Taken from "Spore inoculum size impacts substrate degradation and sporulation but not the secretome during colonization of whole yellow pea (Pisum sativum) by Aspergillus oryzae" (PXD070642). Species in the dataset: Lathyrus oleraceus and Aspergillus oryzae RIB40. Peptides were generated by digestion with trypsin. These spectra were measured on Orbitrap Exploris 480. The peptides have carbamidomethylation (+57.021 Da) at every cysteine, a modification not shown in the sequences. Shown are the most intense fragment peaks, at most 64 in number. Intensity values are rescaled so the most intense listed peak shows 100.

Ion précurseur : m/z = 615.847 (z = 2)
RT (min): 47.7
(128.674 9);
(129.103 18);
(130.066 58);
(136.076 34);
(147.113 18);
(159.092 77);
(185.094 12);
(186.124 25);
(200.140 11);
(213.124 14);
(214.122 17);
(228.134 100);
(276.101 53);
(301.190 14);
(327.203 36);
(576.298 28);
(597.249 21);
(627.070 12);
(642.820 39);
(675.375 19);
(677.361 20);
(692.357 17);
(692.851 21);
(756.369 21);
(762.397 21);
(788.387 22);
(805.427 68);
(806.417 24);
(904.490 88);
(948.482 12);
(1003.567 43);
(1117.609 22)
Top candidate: INVVQQTFGPK 99%
Modified residues: none
Calculated monoisotopic mass: 1229.6768 Da
Share of listed intensity explained: 46%
Source protein: DNA, SC010 (AO090010000029, Q2TXS5)
Taxon: Aspergillus oryzae
Measured neutral mass: 1229.679 Da
Fragment ions: 129.10 is y1-H2O+, 147.11 is y1+, 200.14 is a2+, 228.13 is b2+, 301.19 is y3+, 327.20 is b3+, 677.36 is y6+, 788.39 is y7-NH3+, 805.43 is y7+, 904.49 is y8+, 1003.57 is y9+, 1117.61 is y10+